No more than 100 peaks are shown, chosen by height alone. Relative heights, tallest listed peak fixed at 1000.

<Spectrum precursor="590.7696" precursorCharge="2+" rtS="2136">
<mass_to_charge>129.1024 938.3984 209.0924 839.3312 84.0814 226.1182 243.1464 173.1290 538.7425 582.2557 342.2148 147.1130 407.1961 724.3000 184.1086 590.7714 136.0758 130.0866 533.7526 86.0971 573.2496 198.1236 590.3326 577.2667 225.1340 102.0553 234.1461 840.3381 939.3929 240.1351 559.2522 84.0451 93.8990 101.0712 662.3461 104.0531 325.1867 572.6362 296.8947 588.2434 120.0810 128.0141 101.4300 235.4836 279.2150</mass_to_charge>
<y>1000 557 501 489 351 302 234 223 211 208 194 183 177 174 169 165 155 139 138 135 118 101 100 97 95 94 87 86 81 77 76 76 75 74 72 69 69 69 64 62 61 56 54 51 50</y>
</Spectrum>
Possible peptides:
1. NKVDGMEMEK [very high, 99%]
Formula: C47H81N13O18S2
Monoisotopic mass: 1179.5264 Da
Precursor mass error: -1.5 ppm
Matched intensity: 63%
Backbone bonds with an ion: 6 of 9
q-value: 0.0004
Measured neutral mass: 1179.525 Da
Order not shown by the fragments: G5-E7, M8-E9
Assigned peaks:
ion	m/z
imm. E-18	84.0451
imm. K-17	84.0814
imm. E	102.0553
imm. M	104.0531
y1-18	129.1024
y1-17	130.0866
y1	147.1130
b2-18	225.1340
b2-17	226.1182
b2	243.1464
b3-17	325.1867
b3	342.2148
y3	407.1961
y9^2	533.7526
precursor-17^2	582.2557
precursor^2	590.7714
y6	724.3000
y7	839.3312
y7 13C	840.3381
y8	938.3984

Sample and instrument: Derived from Arabidopsis thaliana. The sample: material: flowers, immunoprecipitated. Proteolysis: trypsin. What were the spectra measured on? Q Exactive.